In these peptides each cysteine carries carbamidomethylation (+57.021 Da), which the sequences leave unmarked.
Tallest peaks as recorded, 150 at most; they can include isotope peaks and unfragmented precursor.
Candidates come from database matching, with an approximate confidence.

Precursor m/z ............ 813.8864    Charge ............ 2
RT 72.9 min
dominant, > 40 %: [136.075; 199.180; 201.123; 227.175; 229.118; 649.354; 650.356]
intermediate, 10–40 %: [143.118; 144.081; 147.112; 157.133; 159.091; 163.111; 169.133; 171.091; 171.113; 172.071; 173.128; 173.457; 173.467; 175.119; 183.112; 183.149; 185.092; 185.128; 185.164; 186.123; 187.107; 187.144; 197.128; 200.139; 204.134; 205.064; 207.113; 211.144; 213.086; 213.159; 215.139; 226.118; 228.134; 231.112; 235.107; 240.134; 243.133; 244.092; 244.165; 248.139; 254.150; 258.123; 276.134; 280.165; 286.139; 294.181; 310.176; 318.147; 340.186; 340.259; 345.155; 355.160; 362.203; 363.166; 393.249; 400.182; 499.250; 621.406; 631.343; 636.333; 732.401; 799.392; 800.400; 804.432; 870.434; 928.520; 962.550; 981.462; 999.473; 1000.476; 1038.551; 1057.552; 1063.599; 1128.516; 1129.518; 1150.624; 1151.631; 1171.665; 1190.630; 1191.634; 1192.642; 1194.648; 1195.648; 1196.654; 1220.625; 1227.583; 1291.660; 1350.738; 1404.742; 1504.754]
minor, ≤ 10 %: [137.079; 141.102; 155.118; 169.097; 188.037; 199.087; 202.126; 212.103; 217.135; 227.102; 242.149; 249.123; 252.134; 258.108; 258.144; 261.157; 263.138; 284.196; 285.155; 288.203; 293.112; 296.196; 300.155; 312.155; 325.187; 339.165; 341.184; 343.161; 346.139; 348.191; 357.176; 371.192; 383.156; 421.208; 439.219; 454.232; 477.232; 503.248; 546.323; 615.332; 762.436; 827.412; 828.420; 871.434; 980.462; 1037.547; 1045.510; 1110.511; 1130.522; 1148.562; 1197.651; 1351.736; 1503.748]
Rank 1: DLGNVEEAYNEVFK
Estimated confidence: 99%
Elemental formula: C72H107N17O26 | Mass error: +0.6 ppm | Bonds covered: 11 of 13 | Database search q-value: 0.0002 | Measured neutral mass: 1625.758 Da | Order not fixed by the main ion series: D1-L2, N10-E11
Matched peaks:
147.11  y1+
294.18  y2+
393.25  y3+
636.33  y5+
799.39  y6+
870.43  y7+
999.47  y8+
1128.52  y9+
1227.58  y10+
229.12  b2+
286.14  b3+
400.18  b4+
499.25  b5+
981.46  y8-H2O+
1110.51  y9-H2O+
383.16  b4-NH3+
201.12  a2+
258.14  a3+
285.16  int(LGN)
343.16  int(NVE)
136.08  imm(Y)
137.08  imm(Y) 13C
202.13  a2+ 13C
800.40  y6+ 13C
871.43  y7+ 13C
1000.48  y8+ 13C
1129.52  y9+ 13C
1130.52  y9+ 13C2

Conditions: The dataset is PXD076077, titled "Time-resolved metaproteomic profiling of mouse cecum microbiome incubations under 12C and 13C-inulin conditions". Digestion protease: trypsin. Instrument = Orbitrap Fusion; fragmentation = HCD.